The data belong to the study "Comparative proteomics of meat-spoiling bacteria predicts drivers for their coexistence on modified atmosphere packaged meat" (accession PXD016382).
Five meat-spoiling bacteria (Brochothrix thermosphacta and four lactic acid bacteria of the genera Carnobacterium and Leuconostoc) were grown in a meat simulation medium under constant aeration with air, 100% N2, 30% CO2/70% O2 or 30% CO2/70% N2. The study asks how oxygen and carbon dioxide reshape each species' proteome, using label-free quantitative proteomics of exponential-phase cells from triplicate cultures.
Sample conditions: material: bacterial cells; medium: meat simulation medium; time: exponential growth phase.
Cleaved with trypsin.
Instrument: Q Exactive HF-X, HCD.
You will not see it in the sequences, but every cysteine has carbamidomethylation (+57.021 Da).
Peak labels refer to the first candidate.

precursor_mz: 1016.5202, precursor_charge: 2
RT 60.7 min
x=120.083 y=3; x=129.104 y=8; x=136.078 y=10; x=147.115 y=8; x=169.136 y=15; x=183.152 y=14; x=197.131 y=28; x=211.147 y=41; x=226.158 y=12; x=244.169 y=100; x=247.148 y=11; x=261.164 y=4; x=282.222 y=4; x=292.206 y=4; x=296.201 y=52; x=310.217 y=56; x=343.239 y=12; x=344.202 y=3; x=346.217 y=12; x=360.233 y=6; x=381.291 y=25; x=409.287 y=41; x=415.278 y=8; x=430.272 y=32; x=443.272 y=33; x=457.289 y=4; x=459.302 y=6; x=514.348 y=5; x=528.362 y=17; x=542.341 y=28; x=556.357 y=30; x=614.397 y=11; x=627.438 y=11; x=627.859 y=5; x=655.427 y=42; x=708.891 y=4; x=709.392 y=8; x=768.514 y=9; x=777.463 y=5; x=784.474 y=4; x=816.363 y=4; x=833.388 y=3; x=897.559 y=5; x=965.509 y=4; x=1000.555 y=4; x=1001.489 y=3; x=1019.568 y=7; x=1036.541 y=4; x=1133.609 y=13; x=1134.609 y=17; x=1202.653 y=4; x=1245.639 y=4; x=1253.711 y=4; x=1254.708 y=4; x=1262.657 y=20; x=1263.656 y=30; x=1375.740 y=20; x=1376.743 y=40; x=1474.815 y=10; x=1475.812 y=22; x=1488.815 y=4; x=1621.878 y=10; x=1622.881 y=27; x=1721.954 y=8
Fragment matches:
ion	m/z
y1	147.115
y9	965.509
y10	1036.541
b2	261.164
b3-H2O	344.202
F immonium	120.083
Y immonium	136.078
Proposed sequence: IFTFEETQAALDYVEAGK
Probability correct: 60%